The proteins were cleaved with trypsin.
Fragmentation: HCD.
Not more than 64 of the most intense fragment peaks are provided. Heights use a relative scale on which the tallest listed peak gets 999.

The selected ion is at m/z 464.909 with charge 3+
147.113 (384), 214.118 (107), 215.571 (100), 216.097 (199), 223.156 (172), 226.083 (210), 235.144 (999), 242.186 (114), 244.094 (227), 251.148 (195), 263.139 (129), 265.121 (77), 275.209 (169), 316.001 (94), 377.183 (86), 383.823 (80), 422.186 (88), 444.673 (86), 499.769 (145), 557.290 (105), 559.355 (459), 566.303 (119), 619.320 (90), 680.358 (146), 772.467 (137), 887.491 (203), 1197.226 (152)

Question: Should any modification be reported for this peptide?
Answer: No, nothing to report.

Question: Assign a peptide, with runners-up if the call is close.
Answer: {"YVNEDNVGNLKK": 0.99}

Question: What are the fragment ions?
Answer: 147.113 y1, 275.209 y2, 559.355 y5, 772.467 y7, 887.491 y8, 263.139 b2, 377.183 b3, 499.769 y9-H2O^2, 235.144 a2, 214.118 internal VN, 216.097 internal NE-CO, 226.083 internal NE-H2O, 242.186 internal LK, 244.094 internal NE

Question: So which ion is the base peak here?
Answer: The signal at m/z 235.144 corresponds to a2, namely the first 2 residues (YV), charge 1+, minus CO.

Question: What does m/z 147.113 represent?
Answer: m/z 147.113: y1, the last residue (K), charge 1+.

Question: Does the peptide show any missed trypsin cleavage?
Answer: 1, on the C-terminal side of K11.

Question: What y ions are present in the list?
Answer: y1, y2, y5, y7 and y8.